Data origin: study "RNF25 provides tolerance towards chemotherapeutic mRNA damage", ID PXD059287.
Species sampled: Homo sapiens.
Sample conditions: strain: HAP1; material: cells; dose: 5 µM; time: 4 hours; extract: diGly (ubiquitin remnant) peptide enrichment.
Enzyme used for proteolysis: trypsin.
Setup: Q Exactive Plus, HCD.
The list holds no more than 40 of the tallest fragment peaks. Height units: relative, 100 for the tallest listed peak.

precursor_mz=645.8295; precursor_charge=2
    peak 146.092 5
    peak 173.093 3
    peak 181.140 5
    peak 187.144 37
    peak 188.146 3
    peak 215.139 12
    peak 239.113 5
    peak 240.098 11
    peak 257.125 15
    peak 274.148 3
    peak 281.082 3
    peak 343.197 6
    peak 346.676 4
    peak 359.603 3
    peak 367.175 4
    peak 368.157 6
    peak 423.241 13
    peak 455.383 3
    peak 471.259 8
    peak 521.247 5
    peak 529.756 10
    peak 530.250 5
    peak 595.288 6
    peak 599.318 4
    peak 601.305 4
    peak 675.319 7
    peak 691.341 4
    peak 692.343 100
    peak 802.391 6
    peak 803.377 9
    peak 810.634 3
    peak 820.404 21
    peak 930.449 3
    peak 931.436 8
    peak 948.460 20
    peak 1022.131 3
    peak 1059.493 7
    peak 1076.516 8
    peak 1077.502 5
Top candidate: TLQQQPGDQNR[Label:13C(6)], confident
Precursor mass error: +1.9 ppm; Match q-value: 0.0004; From protein: Cytosolic carboxypeptidase 1 (AGTPBP1, Q9UPW5); Protein positions: 508-518; Organism: Homo sapiens; Order not shown by the fragments: T1-L2, G7-D8, Q9-N10
Identified fragments:
- 181.14: y1
- 187.14: a2
- 188.15: a2 isotope
- 215.14: b2
- 257.13: internal-QQ
- 343.20: b3
- 346.68: y6++
- 423.24: y3
- 471.26: b4
- 521.25: y4-NH3
- 529.76: y9-H2O++
- 530.25: y9-NH3++
- 595.29: y5
- 599.32: b5
- 675.32: y6-NH3
- 692.34: y6
- 802.39: y7-H2O
- 803.38: y7-NH3
- 820.40: y7
- 930.45: y8-H2O
- 931.44: y8-NH3
- 948.46: y8
- 1059.49: y9-NH3
- 1076.52: y9